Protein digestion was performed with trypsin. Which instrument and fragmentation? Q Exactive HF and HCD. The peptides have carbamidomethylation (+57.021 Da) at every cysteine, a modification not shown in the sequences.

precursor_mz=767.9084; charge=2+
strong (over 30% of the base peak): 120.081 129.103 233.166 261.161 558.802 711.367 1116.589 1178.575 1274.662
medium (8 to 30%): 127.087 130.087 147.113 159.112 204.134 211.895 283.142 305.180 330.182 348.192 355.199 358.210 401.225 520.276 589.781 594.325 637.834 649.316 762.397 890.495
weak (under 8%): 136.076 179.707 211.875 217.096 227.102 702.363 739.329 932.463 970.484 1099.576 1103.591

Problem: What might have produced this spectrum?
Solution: IFSAPEKIENTTGK, 99%

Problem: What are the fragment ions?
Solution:
120.081 imm. F
129.103 y(1)-H2O
130.087 y(1)-NH3
147.113 y(1)
204.134 y(2)
227.102 int(PE)
233.166 a(2)
261.161 b(2)
305.180 y(3)
330.182 b(3)-H2O
348.192 b(3)
355.199 int(PEK)
520.276 y(5)
558.802 y(10)++
594.325 y(11)++
637.834 y(12)++
649.316 y(6)
702.363 y(13)-H2O++
711.367 y(13)++
762.397 y(7)
890.495 y(8)
1099.576 y(10)-NH3
1116.589 y(10)
1274.662 y(12)

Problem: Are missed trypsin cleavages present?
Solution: 1 in total, after K7.

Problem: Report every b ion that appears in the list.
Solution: b2 and b3.

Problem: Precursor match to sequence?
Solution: Expected m/z 767.9092; deviation -1.1 ppm.

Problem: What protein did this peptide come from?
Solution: Electron transfer flavoprotein subunit alpha (etfA4, Q18B32), residues 230 to 243.